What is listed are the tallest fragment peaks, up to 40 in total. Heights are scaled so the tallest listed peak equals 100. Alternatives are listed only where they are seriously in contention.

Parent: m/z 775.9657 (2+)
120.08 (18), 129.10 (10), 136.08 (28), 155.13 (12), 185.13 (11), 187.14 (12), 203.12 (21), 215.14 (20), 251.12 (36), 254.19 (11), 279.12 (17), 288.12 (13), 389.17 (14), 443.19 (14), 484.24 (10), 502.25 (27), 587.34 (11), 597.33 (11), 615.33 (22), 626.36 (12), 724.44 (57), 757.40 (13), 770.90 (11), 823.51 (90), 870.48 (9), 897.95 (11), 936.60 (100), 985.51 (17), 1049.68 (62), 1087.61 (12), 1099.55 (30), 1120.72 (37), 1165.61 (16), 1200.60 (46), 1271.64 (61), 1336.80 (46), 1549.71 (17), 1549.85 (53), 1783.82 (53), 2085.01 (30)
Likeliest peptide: ITSEALLVTQQLVK(+8) [0.99]
PTMs: a heavy SILAC label on K14
Matched intensity: 51%
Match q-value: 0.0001
Protein match: Cullin-associated NEDD8-dissociated protein 1 (CAND1, Q86VP6)
Position in protein: 535-548
Precursor neutral mass: 1549.917 Da
Stretches of unproven order: I1-T2, S3-E4, T9-L12
Assigned peaks: y1 = 155.13, int AL = 185.13, a2 = 187.14, b2 = 215.14, y2 = 254.19, int SEA = 288.12, int TSEA = 389.17, b5-H2O = 484.24, b5 = 502.25, a6 = 587.34, b6-H2O = 597.33, b6 = 615.33, y6 = 724.44, y7 = 823.51, y8 = 936.60, y9 = 1049.68, y10 = 1120.72, y12 = 1336.80

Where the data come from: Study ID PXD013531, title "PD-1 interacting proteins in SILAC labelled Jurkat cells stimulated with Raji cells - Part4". The sample material stems from Homo sapiens. The protein sample was treated with trypsin for digestion. Which instrument? Orbitrap Fusion Lumos. Fragment peaks have been charge-reduced to 1+ wherever their charge could be determined.